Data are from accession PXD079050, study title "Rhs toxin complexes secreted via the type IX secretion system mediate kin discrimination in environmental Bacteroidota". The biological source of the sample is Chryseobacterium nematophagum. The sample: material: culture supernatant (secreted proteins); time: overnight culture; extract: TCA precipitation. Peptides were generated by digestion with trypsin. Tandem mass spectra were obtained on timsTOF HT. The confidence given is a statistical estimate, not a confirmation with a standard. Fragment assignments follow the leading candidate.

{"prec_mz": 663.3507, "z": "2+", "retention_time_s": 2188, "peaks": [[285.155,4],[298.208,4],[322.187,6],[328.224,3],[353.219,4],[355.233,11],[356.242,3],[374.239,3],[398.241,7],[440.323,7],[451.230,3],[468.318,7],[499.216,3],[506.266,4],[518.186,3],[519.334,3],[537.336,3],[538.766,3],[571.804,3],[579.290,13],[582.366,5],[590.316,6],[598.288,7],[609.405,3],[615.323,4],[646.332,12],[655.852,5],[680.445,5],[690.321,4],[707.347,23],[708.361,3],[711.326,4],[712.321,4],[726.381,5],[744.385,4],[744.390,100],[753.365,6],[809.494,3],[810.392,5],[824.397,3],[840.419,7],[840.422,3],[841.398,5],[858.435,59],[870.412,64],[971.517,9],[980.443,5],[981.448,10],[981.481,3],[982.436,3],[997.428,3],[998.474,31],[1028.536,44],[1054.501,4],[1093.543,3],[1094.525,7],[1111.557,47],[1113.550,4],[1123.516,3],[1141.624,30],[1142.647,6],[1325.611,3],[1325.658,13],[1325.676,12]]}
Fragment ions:
m/z 322.187: y2
m/z 328.224: b3
m/z 451.230: y3
m/z 579.290: y4
m/z 690.321: y5-NH3
m/z 707.347: y5
m/z 858.435: b7-NH3
m/z 870.412: y6
m/z 981.448: y7-NH3
m/z 998.474: y7
m/z 1093.543: y8-H2O
m/z 1094.525: y8-NH3
m/z 1111.557: y8
Assignment: TILQYQQEFR
Probability: 0.99
Modifications: none
Calculated mass: 1324.6776 Da
Error: +7.0 ppm
Intensity explained: 40%
Neutral mass: 1324.687 Da
Order taken from the database: T1-I2, F9-R10
Likely also present: AILGINPGSEQVK (2+, m/z 663.38): b4 355.233, y3 374.239, b5 468.318, b6 582.366, y5 590.316, y7 744.390, y9 971.517, y10 1028.536, y11 1141.624